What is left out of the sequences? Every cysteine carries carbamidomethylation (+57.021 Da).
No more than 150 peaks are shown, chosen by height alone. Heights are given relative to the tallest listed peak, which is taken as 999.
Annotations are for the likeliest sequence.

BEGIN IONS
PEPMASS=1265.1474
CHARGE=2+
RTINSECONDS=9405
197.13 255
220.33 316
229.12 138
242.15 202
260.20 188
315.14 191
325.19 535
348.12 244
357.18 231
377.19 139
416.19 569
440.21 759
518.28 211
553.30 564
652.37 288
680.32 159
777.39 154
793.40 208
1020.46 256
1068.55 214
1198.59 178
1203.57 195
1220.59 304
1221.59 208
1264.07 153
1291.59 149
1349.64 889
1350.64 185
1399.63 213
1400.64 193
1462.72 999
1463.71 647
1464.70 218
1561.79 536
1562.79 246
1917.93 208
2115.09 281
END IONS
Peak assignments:
197.13  PV internal
229.12  DL internal
260.20  y2
315.14  b3
325.19  PVQ internal
357.18  QDL internal
416.19  b4
440.21  PVQD internal
518.28  y4
553.30  PVQDL internal
652.37  PVQDLV internal
777.39  y6
1020.46  y8
1203.57  y10-NH3
1220.59  y10
1221.59  y10 isotope
1349.64  y11
1350.64  y11 isotope
1462.72  y12
1561.79  y13
1562.79  y13 isotope
1917.93  y16
Proposed peptide: AGWTPVQDLVIESLNEQMEELK 90%
PTMs: none | Calculated mass: 2528.2469 Da | Matched intensity: 70% | Cleavages seen: 11 of 21 | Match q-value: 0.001 | Protein: Dystrophin (NEMVEDRAFT_v1g105253, A7S5C8) | Protein positions: 212-233

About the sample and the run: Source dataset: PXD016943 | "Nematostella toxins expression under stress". The specimen is from Nematostella vectensis. Experimental condition: material: whole polyps (3 females pooled); strain: North Carolina population; treatment: control (20 °C, normal conditions). The protein sample was treated with trypsin for digestion. Peptides were fragmented with HCD and the spectra were recorded on Q Exactive.